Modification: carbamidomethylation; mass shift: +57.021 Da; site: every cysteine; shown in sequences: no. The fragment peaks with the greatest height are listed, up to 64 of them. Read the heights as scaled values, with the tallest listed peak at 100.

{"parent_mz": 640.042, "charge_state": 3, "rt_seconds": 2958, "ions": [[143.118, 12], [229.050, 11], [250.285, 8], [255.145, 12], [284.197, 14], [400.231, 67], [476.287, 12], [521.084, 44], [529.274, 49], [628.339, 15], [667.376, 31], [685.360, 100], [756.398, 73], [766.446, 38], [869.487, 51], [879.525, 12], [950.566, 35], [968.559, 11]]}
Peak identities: y4 = 400.231 | y5 = 529.274 | y6 = 628.339 | y7 = 685.360 | y8 = 756.398 | y9 = 869.487 | y10 = 968.559 | b3 = 284.197 | b8 = 879.525 | b9 = 950.566 | y2-NH3 = 255.145 | a2 = 143.118 | internal PLKEQA = 667.376
Interpretation: LGIPLKEQAVLAGVEGAPR, 0.99
Mods: none; Chemical formula: C86H148N24O25; Calculated monoisotopic mass: 1917.1047 Da; Backbone bonds with an ion: 9 of 18; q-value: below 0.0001; Protein match: ABC transporter-associated protein SufB (sufB, A0A0H3C9H3); Location: 113-131; Species: Caulobacter vibrioides; Precursor neutral mass: 1917.104 Da; Order not shown by the fragments: L1-I3, P4-Q8, G16-R19

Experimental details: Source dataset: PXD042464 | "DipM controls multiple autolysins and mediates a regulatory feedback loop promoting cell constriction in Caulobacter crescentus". The sample was prepared from Caulobacter vibrioides. Recorded for this sample: strain: NA1000 derivative; material: cells; extract: anti-FLAG co-immunoprecipitation after formaldehyde crosslinking. Protease: trypsin. Instrument used: Q Exactive Plus. Fragmentation used: HCD.